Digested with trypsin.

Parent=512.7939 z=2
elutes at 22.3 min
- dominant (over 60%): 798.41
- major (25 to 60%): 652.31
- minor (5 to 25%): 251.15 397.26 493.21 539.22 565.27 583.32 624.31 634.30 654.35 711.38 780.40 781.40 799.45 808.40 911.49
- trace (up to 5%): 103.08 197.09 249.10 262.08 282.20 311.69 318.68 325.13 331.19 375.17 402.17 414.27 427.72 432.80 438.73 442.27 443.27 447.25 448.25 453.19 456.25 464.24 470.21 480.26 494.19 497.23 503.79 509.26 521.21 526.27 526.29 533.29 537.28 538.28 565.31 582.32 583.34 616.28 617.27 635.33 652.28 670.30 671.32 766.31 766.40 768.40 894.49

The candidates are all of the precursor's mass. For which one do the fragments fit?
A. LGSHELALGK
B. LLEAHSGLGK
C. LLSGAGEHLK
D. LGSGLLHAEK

C, namely LLSGAGEHLK. Matches (b and y ions) = 2 for A, 3 for B, 9 for C and 2 for D.

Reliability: 0.99
Labelled peaks: int. HL at 251.15, y6-H2O(2+) at 318.68, y3 at 397.26, a5 at 414.27, b5 at 442.27, y9-H2O(2+) at 447.25, y9(2+) at 456.25, parent-H2O(2+) at 503.79, y4 at 526.29, y5-H2O at 565.31, y5 at 583.32, y6 at 654.35, y7 at 711.38, y8-H2O at 780.40, y8 at 798.41, y9 at 911.49